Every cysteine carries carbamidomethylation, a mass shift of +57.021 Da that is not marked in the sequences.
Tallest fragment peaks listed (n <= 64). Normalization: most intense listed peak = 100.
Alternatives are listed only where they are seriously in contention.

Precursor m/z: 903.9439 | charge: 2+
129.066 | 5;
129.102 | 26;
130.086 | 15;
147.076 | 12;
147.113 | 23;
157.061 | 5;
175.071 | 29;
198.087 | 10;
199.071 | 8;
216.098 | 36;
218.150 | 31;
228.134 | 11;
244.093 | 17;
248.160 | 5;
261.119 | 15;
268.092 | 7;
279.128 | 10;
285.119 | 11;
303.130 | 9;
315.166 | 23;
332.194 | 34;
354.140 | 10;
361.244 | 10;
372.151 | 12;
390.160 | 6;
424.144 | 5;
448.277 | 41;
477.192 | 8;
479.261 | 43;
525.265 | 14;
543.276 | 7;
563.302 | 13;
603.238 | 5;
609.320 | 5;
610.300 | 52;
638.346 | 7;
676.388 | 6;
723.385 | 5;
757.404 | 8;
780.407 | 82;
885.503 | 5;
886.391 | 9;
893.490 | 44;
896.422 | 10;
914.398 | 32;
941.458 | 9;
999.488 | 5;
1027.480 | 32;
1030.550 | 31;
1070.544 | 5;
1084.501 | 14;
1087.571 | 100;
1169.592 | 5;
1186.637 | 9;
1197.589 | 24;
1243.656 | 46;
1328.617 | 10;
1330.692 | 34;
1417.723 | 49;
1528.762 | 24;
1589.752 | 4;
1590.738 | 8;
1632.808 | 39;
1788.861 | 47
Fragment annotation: 147.113 -> y1 +K | 218.150 -> y2 +A | 332.194 -> y3 +N | 479.261 -> y4 +F | 610.300 -> y5 +M | 723.385 -> y6 +I | 780.407 -> y7 +G | 893.490 -> y8 +L | 1030.550 -> y9 +H | 1087.571 -> y10 +G | 1186.637 -> y11 +V | 1243.656 -> y12 +G | 1330.692 -> y13 +S | 1417.723 -> y14 +S | 1632.808 -> y16 +SQ | 175.071 -> b2 +SS | 390.160 -> b4 +SQ | 477.192 -> b5 +S | 914.398 -> b10 | 1027.480 -> b11 +L | 1084.501 -> b12 +G | 1197.589 -> b13 +I | 1328.617 -> b14 +M | 1589.752 -> b16 +FN | 129.102 -> y1-H2O | 130.086 -> y1-NH3 | 315.166 -> y3-NH3 | 1070.544 -> y10-NH3 | 1528.762 -> y15-NH3 | 157.061 -> b2-H2O | 244.093 -> b3-H2O | 372.151 -> b4-H2O | 603.238 -> b7-H2O | 147.076 -> a2 | 999.488 -> a11 | 1169.592 -> a13 | 198.087 -> internal SQ-H2O | 216.098 -> internal SQ | 285.119 -> internal SSQ-H2O | 303.130 -> internal SSQ
Candidates:
1) SSSQSSGVGHLGIMFNAK - very high
Molecular formula: C76H123N23O26S
Matched intensity: 78%
Bonds covered: 15 of 17
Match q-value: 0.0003
From protein: 3-keto-disaccharide hydrolase domain-containing protein (NEMVEDRAFT_v1g246689, A7SQ30)
Protein positions: 628-645
Organism: Nematostella vectensis
Neutral mass: 1805.873 Da
Order not fixed by the main ion series: S3-Q4

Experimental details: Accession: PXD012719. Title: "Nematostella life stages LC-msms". Sample species: Nematostella vectensis. The peptides come from proteins digested with trypsin. Spectrometer: Q Exactive. Processing: isotope clusters collapsed and converted to charge 1; other peaks left as measured.